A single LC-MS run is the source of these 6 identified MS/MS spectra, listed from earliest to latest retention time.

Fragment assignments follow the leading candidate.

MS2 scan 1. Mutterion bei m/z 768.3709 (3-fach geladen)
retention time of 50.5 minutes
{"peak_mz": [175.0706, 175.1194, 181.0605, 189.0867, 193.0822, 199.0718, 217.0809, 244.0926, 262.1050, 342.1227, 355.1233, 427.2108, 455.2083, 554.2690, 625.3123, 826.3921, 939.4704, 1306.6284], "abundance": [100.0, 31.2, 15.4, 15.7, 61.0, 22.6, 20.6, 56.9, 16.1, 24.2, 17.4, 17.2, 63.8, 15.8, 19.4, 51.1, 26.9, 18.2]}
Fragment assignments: 193.0822 y2 +SS; 342.1227 b3 +M[Oxidation]GH; 455.2083 b4 +L; 554.2690 b5 +V; 625.3123 b6 +A; 826.3921 b8 +SN; 939.4704 b9 +I; 175.0706 y2-H2O; 262.1050 y3-H2O; 427.2108 a4; 189.0867 ES-CO internal; 199.0718 ES-H2O internal; 217.0809 ES internal
Peptide call: M[Oxidation]GHLVASNIVDASREAGAVESSS
Probability: 90%
Backbone bonds with an ion: 7 of 22

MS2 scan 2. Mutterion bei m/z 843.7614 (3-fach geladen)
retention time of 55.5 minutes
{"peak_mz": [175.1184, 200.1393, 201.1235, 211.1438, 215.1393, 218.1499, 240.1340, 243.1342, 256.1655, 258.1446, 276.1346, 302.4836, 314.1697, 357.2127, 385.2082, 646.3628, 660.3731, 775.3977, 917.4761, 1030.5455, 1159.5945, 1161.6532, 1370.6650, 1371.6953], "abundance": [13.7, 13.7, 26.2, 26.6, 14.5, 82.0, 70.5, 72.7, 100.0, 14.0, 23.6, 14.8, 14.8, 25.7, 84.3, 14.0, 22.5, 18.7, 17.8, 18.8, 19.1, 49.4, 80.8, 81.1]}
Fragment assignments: 218.1499 y2 +AK; 1370.6650 y12; 256.1655 b3 +AAL; 385.2082 b4 +E; 660.3731 b6 +KF; 917.4761 b8 +QE; 1030.5455 b9 +L; 1159.5945 b10 +E; 1371.6953 b12 +PD; 200.1393 y2-H2O; 201.1235 y2-NH3; 357.2127 a4; 215.1393 LE-CO internal; 240.1340 EK-H2O internal; 243.1342 LE internal; 258.1446 EK internal; 276.1346 FQ internal; 314.1697 ALE internal
Peptide call: AALEKFQELEPDENPRAELMAK
Probability: 90%
Backbone bonds with an ion: 8 of 21

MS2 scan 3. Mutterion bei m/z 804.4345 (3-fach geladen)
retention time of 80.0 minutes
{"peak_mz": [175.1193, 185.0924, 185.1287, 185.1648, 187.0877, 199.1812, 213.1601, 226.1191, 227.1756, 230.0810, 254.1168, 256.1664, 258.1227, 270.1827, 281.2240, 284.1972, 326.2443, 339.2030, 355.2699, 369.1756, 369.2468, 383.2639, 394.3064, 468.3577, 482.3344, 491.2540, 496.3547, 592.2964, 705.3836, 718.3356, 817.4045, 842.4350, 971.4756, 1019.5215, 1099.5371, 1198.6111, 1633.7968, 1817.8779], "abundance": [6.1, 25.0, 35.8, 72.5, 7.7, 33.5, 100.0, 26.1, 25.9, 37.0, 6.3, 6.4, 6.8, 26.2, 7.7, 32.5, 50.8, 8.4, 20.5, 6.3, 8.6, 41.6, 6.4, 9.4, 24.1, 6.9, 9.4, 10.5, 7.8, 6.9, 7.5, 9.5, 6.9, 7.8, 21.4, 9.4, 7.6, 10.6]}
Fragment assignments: 491.2540 y4; 592.2964 y5 +T; 705.3836 y6 +L; 842.4350 y7 +H; 971.4756 y8 +E; 1099.5371 y9 +Q; 1198.6111 y10 +V; 213.1601 b2 +LV; 326.2443 b3 +L; 496.3547 b5 +LG; 185.1648 a2; 468.3577 a5; 185.0924 PS internal; 199.1812 LL-CO internal; 227.1756 LL internal; 270.1827 LGV internal; 284.1972 LLG internal; 369.1756 PSPS internal; 383.2639 VLLG internal
Peptide call: LVLLGVPSPSSYVQEHLTSQEK
Probability: 90%
Backbone bonds with an ion: 10 of 21
Source protein: ATP-dependent RNA helicase HrpA (hrpA, A0ACD4B3C7)

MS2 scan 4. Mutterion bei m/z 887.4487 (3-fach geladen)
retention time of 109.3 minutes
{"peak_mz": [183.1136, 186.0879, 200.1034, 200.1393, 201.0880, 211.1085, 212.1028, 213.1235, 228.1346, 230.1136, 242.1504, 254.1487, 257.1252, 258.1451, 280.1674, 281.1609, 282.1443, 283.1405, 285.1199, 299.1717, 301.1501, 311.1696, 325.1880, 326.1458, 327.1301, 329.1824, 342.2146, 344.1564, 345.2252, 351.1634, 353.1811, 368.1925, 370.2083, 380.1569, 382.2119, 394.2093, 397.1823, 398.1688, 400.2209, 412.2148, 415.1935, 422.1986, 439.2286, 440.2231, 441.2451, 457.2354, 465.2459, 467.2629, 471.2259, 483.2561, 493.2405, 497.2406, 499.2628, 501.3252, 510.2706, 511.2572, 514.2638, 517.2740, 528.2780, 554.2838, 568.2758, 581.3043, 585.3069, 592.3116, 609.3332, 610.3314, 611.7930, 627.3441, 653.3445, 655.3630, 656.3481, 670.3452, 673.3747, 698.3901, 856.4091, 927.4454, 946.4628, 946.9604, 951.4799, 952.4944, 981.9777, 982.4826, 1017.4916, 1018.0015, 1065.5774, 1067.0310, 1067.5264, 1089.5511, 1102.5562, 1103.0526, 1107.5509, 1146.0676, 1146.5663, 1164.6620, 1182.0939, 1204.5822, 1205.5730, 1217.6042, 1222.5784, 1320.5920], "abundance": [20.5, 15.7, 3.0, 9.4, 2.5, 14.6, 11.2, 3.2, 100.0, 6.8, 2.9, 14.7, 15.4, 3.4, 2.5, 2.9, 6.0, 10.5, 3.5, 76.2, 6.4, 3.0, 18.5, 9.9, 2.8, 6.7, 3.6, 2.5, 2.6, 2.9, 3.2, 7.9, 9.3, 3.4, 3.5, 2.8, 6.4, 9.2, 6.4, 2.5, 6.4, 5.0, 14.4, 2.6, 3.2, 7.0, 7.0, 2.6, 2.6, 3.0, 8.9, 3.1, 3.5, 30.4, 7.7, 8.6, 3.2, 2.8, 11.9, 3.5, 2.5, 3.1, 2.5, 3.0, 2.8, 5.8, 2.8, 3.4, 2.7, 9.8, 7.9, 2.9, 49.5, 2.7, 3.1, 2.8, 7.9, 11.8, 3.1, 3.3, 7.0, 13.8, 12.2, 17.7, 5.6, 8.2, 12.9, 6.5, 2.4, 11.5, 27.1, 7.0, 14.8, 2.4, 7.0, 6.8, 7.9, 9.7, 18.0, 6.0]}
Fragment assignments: 501.3252 y4; 673.3747 y6 +GD; 1107.5509 y10; 554.2838 y10++; 1222.5784 y11 +D; 611.7930 y11++; 946.4628 y18++; 981.9777 y19++ +A; 1017.4916 y20++ +A; 1067.0310 y21++ +V; 1102.5562 y22++ +A; 1146.0676 y23++ +S; 228.1346 b2 +LN; 299.1717 b3 +A; 370.2083 b4 +A; 457.2354 b5 +S; 528.2780 b6 +A; 627.3441 b7 +V; 698.3901 b8 +A; 655.3630 y6-H2O; 656.3481 y6-NH3; 1089.5511 y10-H2O; 1204.5822 y11-H2O; 1320.5920 y12-NH3; 211.1085 b2-NH3; 281.1609 b3-H2O; 282.1443 b3-NH3; 353.1811 b4-NH3; 439.2286 b5-H2O; 510.2706 b6-H2O; 511.2572 b6-NH3; 609.3332 b7-H2O; 951.4799 b12-NH3; 200.1393 a2; 342.2146 a4; 186.0879 NA internal; 200.1034 AAG internal; 201.0880 AE internal; 212.1028 AAS-H2O internal; 230.1136 AAS internal; 242.1504 AVA internal; 257.1252 NAA internal; 258.1451 SAV internal; 301.1501 AASA internal; 329.1824 ASAV internal; 344.1564 NAAS internal; 946.9604 y18++ M+1; 982.4826 y19++ M+1; 1018.0015 y20++ M+1; 1067.5264 y21++ M+1; 1146.5663 y23++ M+1
Peptide call: LNAASAVAAGAAELLDDATFDGDAVRR
Probability: 90%
Backbone bonds with an ion: 12 of 26
Source protein: UDP-N-acetylglucosamine--N-acetylmuramyl-(Pentapeptide) pyrophosphoryl-undecaprenol N-acetylglucosamine transferase (NMQ05_07175, A0ACD4BA64)

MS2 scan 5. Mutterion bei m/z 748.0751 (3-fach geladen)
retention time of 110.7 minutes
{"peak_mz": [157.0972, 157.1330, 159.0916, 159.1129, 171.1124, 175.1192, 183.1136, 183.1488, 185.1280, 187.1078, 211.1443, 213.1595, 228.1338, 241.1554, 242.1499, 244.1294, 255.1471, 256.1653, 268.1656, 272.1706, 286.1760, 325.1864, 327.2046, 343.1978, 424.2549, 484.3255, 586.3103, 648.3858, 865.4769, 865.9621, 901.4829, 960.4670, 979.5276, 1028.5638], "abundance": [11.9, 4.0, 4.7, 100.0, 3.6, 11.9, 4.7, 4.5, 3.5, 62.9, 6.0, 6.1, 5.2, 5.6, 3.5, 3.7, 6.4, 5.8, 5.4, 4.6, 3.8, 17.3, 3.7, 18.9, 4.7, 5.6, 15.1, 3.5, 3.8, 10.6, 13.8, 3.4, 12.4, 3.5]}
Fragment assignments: 175.1192 y1 +R; 272.1706 y2 +P; 484.3255 y4 +VL; 1028.5638 y20++; 187.1078 b2 +SV; 286.1760 b3 +V; 343.1978 b4 +G; 255.1471 y2-NH3; 268.1656 b3-H2O; 325.1864 b4-H2O; 424.2549 b5-H2O; 159.1129 a2; 157.0972 VG internal; 157.1330 AL-CO internal; 171.1124 VA internal; 183.1488 LP-CO internal; 185.1280 AL internal; 211.1443 LP internal; 213.1595 VL internal; 228.1338 GVA internal; 256.1653 VVG internal; 327.2046 VGVA internal
Peptide call: SVVGVAGDLFAALRGESEVLPR
Probability: 90%
Backbone bonds with an ion: 6 of 21

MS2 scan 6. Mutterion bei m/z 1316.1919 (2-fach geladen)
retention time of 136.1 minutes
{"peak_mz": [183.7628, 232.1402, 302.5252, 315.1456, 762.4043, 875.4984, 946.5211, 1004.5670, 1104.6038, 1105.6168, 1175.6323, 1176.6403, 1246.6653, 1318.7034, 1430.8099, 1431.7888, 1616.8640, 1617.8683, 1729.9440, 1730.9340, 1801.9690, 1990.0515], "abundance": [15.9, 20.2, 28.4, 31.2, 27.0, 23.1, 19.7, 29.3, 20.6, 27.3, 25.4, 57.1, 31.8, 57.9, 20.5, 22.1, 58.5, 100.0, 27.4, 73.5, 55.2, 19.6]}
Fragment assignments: 232.1402 y2 +GR; 762.4043 y8; 875.4984 y9 +L; 946.5211 y10 +A; 1104.6038 y12 +TG; 1175.6323 y13 +A; 1246.6653 y14 +A; 1430.8099 y16 +LA; 1616.8640 y18 +GE; 1729.9440 y19 +L; 315.1456 b3 +GAW; 1105.6168 y12 M+1; 1617.8683 y18 M+1
Peptide call: GAWLSGASTALGELAAATGALTASSALGR
Probability: 90%
Backbone bonds with an ion: 11 of 28

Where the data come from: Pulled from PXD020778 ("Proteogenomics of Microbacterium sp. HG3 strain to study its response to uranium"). Sample: Microbacterium sp. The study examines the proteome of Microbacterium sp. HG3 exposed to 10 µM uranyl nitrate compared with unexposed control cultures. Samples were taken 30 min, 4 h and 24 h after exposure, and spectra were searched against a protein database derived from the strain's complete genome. Experimental condition: strain: HG3. Proteolysis: trypsin. Which instrument? Q Exactive HF.